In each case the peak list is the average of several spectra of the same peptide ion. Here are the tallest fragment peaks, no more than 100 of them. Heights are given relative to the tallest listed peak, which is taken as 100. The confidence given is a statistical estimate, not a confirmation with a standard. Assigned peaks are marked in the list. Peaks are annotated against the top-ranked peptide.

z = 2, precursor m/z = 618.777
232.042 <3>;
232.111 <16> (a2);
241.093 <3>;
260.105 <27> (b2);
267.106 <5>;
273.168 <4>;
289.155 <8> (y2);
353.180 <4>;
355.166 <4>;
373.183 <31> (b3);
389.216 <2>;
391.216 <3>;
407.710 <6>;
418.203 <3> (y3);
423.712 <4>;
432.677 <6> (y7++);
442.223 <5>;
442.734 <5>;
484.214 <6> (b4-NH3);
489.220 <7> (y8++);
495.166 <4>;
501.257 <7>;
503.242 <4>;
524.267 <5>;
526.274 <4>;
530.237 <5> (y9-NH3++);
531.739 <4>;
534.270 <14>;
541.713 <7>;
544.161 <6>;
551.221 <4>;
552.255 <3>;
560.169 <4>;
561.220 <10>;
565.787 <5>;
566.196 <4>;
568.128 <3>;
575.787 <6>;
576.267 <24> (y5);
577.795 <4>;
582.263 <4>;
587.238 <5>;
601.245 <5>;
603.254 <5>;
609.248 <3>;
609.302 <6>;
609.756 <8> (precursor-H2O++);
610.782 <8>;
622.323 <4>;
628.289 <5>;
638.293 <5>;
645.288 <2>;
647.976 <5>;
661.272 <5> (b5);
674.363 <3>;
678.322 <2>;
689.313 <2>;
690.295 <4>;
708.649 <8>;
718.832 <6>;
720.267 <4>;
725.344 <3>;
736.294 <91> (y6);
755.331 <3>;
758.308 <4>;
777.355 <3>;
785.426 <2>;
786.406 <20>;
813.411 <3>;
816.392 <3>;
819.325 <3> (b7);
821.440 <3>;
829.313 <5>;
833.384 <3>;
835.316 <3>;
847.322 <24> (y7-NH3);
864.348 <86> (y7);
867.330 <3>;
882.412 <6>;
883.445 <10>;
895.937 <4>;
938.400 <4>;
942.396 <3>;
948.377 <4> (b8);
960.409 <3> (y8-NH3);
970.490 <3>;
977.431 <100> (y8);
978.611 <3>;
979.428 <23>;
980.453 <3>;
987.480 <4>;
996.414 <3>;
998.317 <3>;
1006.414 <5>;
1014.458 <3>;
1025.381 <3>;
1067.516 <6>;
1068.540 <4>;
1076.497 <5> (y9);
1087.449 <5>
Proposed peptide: C[Carbamidomethyl]VLQC[Carbamidomethyl]SAENR
Confidence in the match: confident
Modified residues: carbamidomethylation on C1 and carbamidomethylation on C5
Chemical formula: C47H81N17O18S2
Bond coverage: 7 of 9
Stretches of unproven order: S6-A7, N9-R10

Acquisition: The analysed material came from Zea mays. Fragmentation technique: CID.